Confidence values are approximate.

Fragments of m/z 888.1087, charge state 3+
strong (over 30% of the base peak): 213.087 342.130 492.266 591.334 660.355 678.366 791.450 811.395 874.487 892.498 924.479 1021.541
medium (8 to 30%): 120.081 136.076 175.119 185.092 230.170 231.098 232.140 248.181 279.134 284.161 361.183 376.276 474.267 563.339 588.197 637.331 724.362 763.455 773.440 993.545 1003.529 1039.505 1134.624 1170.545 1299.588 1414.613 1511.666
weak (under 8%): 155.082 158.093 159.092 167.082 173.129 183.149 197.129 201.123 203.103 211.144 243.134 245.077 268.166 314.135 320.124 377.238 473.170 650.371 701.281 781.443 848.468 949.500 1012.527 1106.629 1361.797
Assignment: [TMT6plex]-FDVSITELP[Oxidation]DEMDLSSYIEGR picked at isotope +1
Confidence: 99%
Modified residues: a TMT 6/10/11-plex tag on the N-terminus and oxidation on P9
Chemical formula: C113[13C]4H182N25[15N]O42S
Theoretical neutral mass: 2660.2730 Da
Matched intensity: 80%
Neutral mass: 2661.304 Da (M+1 peak)
Order taken from the database: none
Annotation: 120.081 [imm F]; 136.076 [imm Y]; 158.093 [y1-NH3]; 173.129 [internal-SI-CO]; 175.119 [y1]; 201.123 [internal-SI]; 203.103 [internal-TE-CO]; 213.087 [internal-TE-H2O]; 230.170 [whole tag]; 231.098 [internal-TE]; 232.140 [y2]; 243.134 [internal-EL]; 245.077 [internal-DE]; 361.183 [y3]; 377.238 [b1]; 474.267 [y4]; 492.266 [b2]; 563.339 [a3]; 591.334 [b3]; 637.331 [y5]; 650.371 [a4]; 660.355 [b4-H2O]; 678.366 [b4]; 724.362 [y6]; 763.455 [a5]; 773.440 [b5-H2O]; 791.450 [b5]; 811.395 [y7]; 874.487 [b6-H2O]; 892.498 [b6]; 924.479 [y8]; 993.545 [a7]; 1003.529 [b7-H2O]; 1021.541 [b7]; 1039.505 [y9]; 1106.629 [a8]; 1134.624 [b8]; 1170.545 [y10]; 1299.588 [y11]; 1414.613 [y12]

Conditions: Conditions of this sample: organism: Gammarus lacustris; material: whole body; mixed conditions: heat shock (24.6 °C, 24 h), control 6 °C before and after exposition, pooled reference. The digest was prepared with trypsin. Instrument: Q Exactive. Peaks come from MaxQuant's processed lists, in which most multiply charged fragments are given as 1+.